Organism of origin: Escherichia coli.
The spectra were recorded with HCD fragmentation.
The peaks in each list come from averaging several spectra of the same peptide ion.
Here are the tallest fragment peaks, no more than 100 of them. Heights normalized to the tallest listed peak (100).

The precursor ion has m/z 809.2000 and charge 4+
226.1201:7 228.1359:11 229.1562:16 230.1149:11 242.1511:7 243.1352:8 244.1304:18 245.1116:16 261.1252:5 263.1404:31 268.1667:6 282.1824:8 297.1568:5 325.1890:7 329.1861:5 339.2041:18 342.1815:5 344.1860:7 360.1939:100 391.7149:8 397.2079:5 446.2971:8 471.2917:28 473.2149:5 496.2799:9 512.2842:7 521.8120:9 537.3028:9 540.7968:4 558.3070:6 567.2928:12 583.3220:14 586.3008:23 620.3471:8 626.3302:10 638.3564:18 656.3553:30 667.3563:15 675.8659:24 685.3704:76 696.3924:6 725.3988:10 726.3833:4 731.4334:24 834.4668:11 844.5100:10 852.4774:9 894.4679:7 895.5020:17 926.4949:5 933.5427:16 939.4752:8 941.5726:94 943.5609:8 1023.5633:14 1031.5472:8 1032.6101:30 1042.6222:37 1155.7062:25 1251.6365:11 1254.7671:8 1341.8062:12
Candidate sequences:
#1 SFTHLVPLQGGNVVESNLSVLTPLGLDSLVK (near certain, 99%)
Mods: none; Elemental formula: C146H241N37O45; Matched intensity: 59%
Fragment assignments:
- 228.1359: internal NL
- 229.1562: y2-NH3
- 242.1511: internal LQ
- 268.1667: internal PLG
- 339.2041: internal PLQ
- 391.7149: b7++
- 446.2971: y4
- 471.2917: y9++
- 473.2149: b4
- 496.2799: internal PLGLD
- 512.2842: b9++
- 521.8120: y10++
- 540.7968: b10++
- 558.3070: a5
- 567.2928: internal PLQGGN
- 586.3008: b5
- 626.3302: b12++
- 667.3563: b6-H2O
- 675.8659: b13++
- 685.3704: b6
- 725.3988: b14++
- 731.4334: y7
- 844.5100: y8
- 895.5020: b8
- 933.5427: y18-H2O++
- 941.5726: y9
- 1023.5633: b9
- 1031.5472: b20-NH3++
- 1042.6222: y10
- 1155.7062: y11
- 1251.6365: b12
- 1254.7671: y12
- 1341.8062: y13